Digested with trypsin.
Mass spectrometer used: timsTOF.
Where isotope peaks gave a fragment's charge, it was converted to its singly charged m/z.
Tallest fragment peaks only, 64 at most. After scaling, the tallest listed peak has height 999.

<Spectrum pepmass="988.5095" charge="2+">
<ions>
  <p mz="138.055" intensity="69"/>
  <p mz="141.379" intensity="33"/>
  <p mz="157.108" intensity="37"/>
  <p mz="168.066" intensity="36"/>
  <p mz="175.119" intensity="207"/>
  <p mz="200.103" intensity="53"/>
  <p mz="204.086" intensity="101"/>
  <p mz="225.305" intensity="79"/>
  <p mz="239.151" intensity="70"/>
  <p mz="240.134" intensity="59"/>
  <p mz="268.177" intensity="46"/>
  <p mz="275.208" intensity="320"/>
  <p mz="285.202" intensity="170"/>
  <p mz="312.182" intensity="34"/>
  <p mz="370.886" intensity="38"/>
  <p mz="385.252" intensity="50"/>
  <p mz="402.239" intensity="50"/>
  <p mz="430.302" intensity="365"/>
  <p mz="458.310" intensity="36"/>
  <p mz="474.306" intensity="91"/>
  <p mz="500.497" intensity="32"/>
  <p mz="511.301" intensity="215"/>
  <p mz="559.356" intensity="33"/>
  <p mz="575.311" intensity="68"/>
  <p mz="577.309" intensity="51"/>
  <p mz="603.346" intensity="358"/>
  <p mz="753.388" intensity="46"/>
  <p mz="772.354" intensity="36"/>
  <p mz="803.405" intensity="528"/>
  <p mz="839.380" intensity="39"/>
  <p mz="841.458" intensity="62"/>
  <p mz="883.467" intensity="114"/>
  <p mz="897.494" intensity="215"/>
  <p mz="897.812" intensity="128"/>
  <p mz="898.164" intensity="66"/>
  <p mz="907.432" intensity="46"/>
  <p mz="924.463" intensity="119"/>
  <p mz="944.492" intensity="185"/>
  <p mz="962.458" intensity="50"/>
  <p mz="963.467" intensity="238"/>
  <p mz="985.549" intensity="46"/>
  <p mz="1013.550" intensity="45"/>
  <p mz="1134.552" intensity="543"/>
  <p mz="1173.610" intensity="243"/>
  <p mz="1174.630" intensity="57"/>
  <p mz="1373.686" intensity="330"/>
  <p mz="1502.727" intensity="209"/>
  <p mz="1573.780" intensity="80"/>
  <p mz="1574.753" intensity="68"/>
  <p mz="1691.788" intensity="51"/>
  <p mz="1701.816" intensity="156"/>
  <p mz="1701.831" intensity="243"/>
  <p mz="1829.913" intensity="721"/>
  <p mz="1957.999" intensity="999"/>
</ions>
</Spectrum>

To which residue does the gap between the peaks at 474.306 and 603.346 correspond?
For a gap of 129.040, the match is glutamate (E), with residue mass 129.043.

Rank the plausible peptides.
1) RKPEYEPIGSTDEAQKK, 0.99

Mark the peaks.
275.208 [y2], 474.306 [y4], 603.346 [y5], 963.467 [y9], 1173.610 [y11], 1691.788 [y15], 285.202 [b2], 511.301 [b4], 803.405 [b6], 1013.550 [b8], 1373.686 [b12], 1502.727 [b13], 1573.780 [b14], 1701.816 [b15], 1829.913 [b16], 268.177 [b2-NH3], 985.549 [a8], 200.103 [int(AQ)]

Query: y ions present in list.
y2, y4, y5, y9, y11 and y15.

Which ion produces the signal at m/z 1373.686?
The annotation at m/z 1373.686 is b12, which stands for the first 12 residues (RKPEYEPIGSTD), charge 1+.

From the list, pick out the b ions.
b2, b4, b6, b8, b12, b13, b14, b15 and b16.